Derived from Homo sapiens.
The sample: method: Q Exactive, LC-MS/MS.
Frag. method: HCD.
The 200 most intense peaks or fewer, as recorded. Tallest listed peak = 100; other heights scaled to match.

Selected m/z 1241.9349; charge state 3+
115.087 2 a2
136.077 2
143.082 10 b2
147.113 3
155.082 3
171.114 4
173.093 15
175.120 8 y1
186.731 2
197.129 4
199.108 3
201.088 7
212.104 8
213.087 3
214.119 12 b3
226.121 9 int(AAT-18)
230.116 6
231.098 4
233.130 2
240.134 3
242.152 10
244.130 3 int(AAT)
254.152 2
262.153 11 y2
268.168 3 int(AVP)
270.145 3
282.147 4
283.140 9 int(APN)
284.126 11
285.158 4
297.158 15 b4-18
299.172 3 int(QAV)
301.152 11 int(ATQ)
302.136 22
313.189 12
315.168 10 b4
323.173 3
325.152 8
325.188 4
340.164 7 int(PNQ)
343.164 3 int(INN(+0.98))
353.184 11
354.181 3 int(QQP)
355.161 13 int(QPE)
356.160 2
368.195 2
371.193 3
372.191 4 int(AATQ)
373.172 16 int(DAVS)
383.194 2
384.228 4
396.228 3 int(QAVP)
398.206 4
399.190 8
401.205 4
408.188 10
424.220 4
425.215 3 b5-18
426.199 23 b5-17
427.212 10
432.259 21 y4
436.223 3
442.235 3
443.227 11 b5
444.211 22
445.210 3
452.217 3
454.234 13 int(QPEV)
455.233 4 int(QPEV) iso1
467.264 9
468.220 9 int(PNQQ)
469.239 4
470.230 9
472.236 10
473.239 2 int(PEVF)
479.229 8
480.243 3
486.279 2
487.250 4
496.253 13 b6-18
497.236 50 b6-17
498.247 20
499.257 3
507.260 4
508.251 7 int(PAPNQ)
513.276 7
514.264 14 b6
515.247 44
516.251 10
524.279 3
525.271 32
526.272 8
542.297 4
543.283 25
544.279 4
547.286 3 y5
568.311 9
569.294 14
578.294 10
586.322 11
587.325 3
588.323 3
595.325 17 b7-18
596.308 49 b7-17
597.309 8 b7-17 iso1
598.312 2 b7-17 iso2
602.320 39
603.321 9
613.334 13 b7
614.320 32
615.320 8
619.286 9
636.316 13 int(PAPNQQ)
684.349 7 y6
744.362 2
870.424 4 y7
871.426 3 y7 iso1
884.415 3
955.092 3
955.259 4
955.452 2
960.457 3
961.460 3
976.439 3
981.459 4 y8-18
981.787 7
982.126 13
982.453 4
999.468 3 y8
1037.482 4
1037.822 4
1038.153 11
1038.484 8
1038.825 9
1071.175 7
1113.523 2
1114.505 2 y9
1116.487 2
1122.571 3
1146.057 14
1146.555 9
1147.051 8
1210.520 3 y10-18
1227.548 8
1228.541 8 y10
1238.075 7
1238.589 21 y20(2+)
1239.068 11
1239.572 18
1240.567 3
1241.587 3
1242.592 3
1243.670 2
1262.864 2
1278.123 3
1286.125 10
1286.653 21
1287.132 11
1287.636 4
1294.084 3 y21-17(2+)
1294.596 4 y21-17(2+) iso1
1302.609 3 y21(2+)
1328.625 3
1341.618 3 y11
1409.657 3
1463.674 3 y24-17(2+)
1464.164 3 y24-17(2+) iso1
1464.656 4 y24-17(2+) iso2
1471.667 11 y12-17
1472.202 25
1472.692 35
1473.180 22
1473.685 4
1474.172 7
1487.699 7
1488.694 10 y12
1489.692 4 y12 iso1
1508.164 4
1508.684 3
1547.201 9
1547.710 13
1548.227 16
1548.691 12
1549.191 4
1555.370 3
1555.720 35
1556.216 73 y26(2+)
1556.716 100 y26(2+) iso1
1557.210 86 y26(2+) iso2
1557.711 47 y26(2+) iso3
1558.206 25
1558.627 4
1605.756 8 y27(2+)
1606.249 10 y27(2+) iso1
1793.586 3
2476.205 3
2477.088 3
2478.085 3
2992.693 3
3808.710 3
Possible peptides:
1. AAATQAVPAPNQQPEVFC(+57.02)NQIFINN(+0.98)EWHDAVSR: 0.45
2. AAATQAVPAPNQQPEVFC(+57.02)NQIFIN(+0.98)NEWHDAVSR: 0.35
These differ only in where the modification sits.
Protein: Aldehyde dehydrogenase, mitochondrial (ALDH2, P05091)
Organism: Homo sapiens